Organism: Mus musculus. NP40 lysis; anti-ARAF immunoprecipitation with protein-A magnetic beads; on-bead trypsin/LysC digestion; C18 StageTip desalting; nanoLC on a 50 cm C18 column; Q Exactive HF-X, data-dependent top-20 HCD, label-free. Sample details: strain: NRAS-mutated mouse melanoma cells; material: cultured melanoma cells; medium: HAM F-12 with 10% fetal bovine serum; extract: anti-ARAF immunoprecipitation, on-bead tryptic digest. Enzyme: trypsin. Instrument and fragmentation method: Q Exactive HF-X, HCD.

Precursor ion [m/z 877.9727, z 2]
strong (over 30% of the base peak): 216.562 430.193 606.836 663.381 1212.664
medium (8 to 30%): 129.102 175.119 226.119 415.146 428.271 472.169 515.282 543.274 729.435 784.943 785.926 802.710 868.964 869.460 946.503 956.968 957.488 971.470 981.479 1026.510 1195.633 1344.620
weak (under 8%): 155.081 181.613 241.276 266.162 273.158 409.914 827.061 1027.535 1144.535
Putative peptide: GEKDIPGLTDTTVPRR - strong, 90%
Formula: C74H127N23O26
Monoisotopic mass: 1753.9323 Da
Mass error: -0.8 ppm
Bonds covered: 6 of 15
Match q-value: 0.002
Taxon: Mus musculus
Measured neutral mass: 1753.931 Da
Residues whose order the peaks leave open: G1-E2, K3-D4, P6-D10, T11-V13, P14-R15
Explained peaks:
663.38: y12^2+
1212.66: y11
430.19: b4
606.84: y11^2+
543.27: b5
729.44: y6
869.46: precursor-NH3^2+
1195.63: y11-NH3
784.94: y14^2+
175.12: y1
868.96: precursor-H2O^2+
515.28: a5
1026.51: b10
428.27: y3
155.08: internal-PG